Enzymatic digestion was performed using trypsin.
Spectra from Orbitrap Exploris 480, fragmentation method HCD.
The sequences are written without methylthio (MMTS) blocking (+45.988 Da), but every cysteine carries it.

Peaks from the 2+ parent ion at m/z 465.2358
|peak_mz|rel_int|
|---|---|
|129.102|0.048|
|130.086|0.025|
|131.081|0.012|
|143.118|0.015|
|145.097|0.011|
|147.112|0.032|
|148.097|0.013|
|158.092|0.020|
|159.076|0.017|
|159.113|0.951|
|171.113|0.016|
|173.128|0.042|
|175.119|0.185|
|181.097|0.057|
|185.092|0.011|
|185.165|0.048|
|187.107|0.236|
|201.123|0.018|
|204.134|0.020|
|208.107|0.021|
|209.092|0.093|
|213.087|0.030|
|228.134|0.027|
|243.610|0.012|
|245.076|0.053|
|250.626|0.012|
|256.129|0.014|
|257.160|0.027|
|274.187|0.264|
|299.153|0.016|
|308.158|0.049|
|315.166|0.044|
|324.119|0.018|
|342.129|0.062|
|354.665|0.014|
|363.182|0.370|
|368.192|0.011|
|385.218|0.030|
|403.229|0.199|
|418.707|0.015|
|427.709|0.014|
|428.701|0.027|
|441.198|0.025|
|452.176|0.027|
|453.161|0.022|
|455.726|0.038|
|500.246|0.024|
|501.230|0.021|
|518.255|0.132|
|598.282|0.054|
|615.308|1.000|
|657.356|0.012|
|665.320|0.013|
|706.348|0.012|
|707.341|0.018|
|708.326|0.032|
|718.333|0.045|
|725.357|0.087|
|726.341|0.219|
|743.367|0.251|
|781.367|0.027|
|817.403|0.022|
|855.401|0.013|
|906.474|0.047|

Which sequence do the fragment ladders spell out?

The precursor m/z of 465.2358 at charge 2+ translates to a neutral mass of 928.457 Da.

Here is the y series, read from the C-terminus and starting from water plus a proton (19.018):
y1 175.119: +156.101 = R
y2 274.187: +99.068 = V
y3 403.229: +129.042 = E
y4 518.255: +115.026 = D
y5 615.308: +97.053 = P
y6 743.367: +128.059 = Q
Whole peptide (MH+) minus the last y ion: 186.10 = a gap that may be W, or S + V (this step gives no order)

b series read N-terminus first; origin at a proton (1.007):
b2 187.107: +186.100 = a gap that may be S + V (this step gives no order)
b3 315.166: +128.059 = Q

That gives (186.100 Da)QPDEVR; these steps do not settle the rest.

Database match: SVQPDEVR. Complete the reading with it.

186.100 Da is SV, whose residues add up to 186.100.
Total: 928.461 Da calculated, 928.457 Da from the precursor.

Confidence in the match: confident, 99%
Fragment matches: [(175.12, "y1 +R"), (274.19, "y2 +V"), (403.23, "y3 +E"), (518.26, "y4 +D"), (615.31, "y5 +P"), (308.16, "y5(2+)"), (743.37, "y6 +Q"), (187.11, "b2 +SV"), (315.17, "b3 +Q"), (158.09, "y1-NH3"), (257.16, "y2-NH3"), (385.22, "y3-H2O"), (500.25, "y4-H2O"), (501.23, "y4-NH3"), (250.63, "y4-H2O(2+)"), (598.28, "y5-NH3"), (299.15, "y5-H2O(2+)"), (725.36, "y6-H2O"), (726.34, "y6-NH3"), (363.18, "y6-H2O(2+)"), (159.11, "a2"), (185.09, "PD-CO internal"), (213.09, "PD internal"), (228.13, "VQ internal"), (245.08, "DE internal"), (324.12, "PDE-H2O internal"), (342.13, "PDE internal"), (441.20, "PDEV internal")]